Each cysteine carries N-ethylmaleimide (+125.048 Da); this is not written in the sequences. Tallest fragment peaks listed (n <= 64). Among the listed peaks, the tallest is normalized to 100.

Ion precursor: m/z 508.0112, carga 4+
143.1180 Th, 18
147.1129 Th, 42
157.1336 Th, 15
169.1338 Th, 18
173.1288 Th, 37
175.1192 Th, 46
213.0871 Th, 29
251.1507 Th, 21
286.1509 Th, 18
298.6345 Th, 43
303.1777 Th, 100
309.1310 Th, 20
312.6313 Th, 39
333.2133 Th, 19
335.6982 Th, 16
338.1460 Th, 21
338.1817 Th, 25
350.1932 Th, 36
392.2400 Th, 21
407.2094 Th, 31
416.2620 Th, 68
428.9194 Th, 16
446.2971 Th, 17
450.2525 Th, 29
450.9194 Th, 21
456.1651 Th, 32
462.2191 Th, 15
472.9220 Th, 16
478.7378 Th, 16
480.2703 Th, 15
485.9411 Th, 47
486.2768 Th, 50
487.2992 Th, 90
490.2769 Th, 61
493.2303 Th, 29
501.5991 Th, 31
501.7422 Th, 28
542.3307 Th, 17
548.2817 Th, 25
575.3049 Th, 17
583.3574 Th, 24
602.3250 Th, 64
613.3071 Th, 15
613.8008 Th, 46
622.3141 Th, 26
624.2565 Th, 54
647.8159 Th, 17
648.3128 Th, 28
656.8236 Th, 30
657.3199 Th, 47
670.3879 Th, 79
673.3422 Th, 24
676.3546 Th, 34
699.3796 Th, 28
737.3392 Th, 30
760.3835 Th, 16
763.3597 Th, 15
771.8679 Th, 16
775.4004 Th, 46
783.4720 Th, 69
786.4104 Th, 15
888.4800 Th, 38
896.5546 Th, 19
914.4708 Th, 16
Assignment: QLHDGLSNHLQSPDALQR - 0.99
Calculated monoisotopic mass: 2028.0137 Da
Backbone bonds with an ion: 9 of 17
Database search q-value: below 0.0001
Peak labels:
143.1180 Th, 18 [none]
147.1129 Th, 42 [none]
157.1336 Th, 15 [none]
169.1338 Th, 18 [none]
173.1288 Th, 37 [none]
175.1192 Th, 46 [y1+]
213.0871 Th, 29 [none]
251.1507 Th, 21 [none]
286.1509 Th, 18 [y2-NH3+]
298.6345 Th, 43 [none]
303.1777 Th, 100 [y2+]
309.1310 Th, 20 [none]
312.6313 Th, 39 [none]
333.2133 Th, 19 [none]
335.6982 Th, 16 [none]
338.1460 Th, 21 [none]
338.1817 Th, 25 [none]
350.1932 Th, 36 [y6++]
392.2400 Th, 21 [none]
407.2094 Th, 31 [none]
416.2620 Th, 68 [y3+]
428.9194 Th, 16 [none]
446.2971 Th, 17 [none]
450.2525 Th, 29 [none]
450.9194 Th, 21 [none]
456.1651 Th, 32 [none]
462.2191 Th, 15 [none]
472.9220 Th, 16 [none]
478.7378 Th, 16 [none]
480.2703 Th, 15 [none]
485.9411 Th, 47 [none]
486.2768 Th, 50 [none]
487.2992 Th, 90 [y4+]
490.2769 Th, 61 [none]
493.2303 Th, 29 [b9-NH3++]
501.5991 Th, 31 [none]
501.7422 Th, 28 [b9++]
542.3307 Th, 17 [none]
548.2817 Th, 25 [none]
575.3049 Th, 17 [none]
583.3574 Th, 24 [none]
602.3250 Th, 64 [y5+]
613.3071 Th, 15 [b11-H2O++]
613.8008 Th, 46 [b11-NH3++]
622.3141 Th, 26 [b11++]
624.2565 Th, 54 [none]
647.8159 Th, 17 [none]
648.3128 Th, 28 [none]
656.8236 Th, 30 [b12-H2O++]
657.3199 Th, 47 [b12-NH3++]
670.3879 Th, 79 [none]
673.3422 Th, 24 [none]
676.3546 Th, 34 [none]
699.3796 Th, 28 [y6+]
737.3392 Th, 30 [none]
760.3835 Th, 16 [none]
763.3597 Th, 15 [b14-NH3++]
771.8679 Th, 16 [b14++]
775.4004 Th, 46 [none]
783.4720 Th, 69 [none]
786.4104 Th, 15 [y7+]
888.4800 Th, 38 [none]
896.5546 Th, 19 [none]
914.4708 Th, 16 [y8+]

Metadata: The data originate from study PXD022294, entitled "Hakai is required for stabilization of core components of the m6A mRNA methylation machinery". Sample from Drosophila melanogaster. Sample conditions: strain: S2R+; material: cells; genotype: control knockdown (lacZ dsRNA). Proteolysis: trypsin. Instrument: Q Exactive Plus, HCD.